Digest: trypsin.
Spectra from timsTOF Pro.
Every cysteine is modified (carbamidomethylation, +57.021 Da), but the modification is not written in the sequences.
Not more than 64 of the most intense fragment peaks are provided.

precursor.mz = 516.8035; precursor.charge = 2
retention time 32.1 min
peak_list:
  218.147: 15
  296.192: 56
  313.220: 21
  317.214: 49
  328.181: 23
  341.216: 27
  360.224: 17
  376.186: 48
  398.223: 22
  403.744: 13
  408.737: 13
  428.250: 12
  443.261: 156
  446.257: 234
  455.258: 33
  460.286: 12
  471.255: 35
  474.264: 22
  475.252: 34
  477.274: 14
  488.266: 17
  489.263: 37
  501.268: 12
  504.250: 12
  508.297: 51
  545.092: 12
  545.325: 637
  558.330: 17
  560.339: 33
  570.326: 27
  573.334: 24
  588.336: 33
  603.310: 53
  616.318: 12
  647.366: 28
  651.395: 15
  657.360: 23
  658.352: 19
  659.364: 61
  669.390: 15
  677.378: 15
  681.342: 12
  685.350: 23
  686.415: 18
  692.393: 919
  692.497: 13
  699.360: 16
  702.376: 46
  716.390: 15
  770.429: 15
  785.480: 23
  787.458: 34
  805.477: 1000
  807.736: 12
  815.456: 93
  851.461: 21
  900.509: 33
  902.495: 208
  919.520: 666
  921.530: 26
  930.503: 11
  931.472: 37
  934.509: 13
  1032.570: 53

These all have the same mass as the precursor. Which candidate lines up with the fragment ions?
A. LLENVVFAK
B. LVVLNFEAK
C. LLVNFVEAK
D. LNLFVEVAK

LNLFVEVAK, labeled D. Count of matched b and y ions: 3 for A, 4 for B, 5 for C and 10 for D.

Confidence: 0.99
Peak annotations: 218.147 y2 | 313.220 a3 | 317.214 y3 | 328.181 internal VEV | 341.216 b3 | 360.224 internal LFV | 376.186 internal FVE | 428.250 y4-18 | 446.257 y4 | 471.255 b4-17 | 474.264 internal NLFV | 475.252 internal FVEV | 489.263 internal LFVE | 508.297 precursor-17(2+) | 545.325 y5 | 570.326 b5-17 | 692.393 y6 | 699.360 b6-17 | 716.390 b6 | 787.458 y7-18 | 805.477 y7 | 815.456 b7 | 902.495 y8-17 | 919.520 y8